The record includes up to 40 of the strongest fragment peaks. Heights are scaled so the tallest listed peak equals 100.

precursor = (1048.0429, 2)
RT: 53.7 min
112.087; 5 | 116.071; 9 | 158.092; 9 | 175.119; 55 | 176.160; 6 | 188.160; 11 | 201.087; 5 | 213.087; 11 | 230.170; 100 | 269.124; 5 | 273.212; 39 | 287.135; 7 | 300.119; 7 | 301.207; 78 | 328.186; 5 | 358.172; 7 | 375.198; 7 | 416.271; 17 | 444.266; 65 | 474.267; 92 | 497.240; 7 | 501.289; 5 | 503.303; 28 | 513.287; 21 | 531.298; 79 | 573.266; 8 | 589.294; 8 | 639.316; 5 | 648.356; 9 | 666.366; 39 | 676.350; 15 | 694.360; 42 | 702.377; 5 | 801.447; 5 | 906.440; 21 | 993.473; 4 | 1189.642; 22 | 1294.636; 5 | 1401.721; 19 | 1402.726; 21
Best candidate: [TMT6plex]-AE[Methyl]SYPDSSTLVIDVAER
P(correct): 90%
Mods: a TMT 6/10/11-plex tag on the N-terminus and methylation on E2
Formula: C88[13C]4H148N21[15N]O33
Theoretical neutral mass: 2094.0684 Da
Share of listed intensity explained: 93%
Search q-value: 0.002
Source protein: Myosin-binding protein C, slow-type (Mybpc1, A0A571BEN1)
Protein positions: 562-578
Residues whose order the peaks leave open: P5-D6, S8-L10, A15-E16
Fragment matches:
175.119,y1
375.198,y3
474.267,y4
589.294,y5
702.377,y6
801.447,y7
1189.642,y11
1401.721,y13
301.207,b1
444.266,b2
531.298,b3
694.360,b4
906.440,b6
993.473,b7
1294.636,b10
158.092,y1-NH3
287.135,y2-NH3
358.172,y3-NH3
513.287,b3-H2O
676.350,b4-H2O
273.212,a1
416.271,a2
503.303,a3
666.366,a4
201.087,int AE
213.087,int PD
300.119,int PDS
328.186,int VID
112.087,imm(R-NH3)
230.170,intact tag
1402.726,y13 iso1

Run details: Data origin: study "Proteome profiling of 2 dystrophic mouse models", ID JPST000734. The sample is from Mus musculus. Conditions of this sample: strain: C57BL/6 background; material: tibialis anterior muscle; health: mixed: healthy and Duchenne muscular dystrophy models; time: 16 weeks of age; multiplexed genotypes: wild type, mdx, mdx52 (3 mice each); fraction: IEF fraction 15. The enzyme used for digestion was trypsin. The fragmentation method was HCD, and the measurements were made on Q Exactive.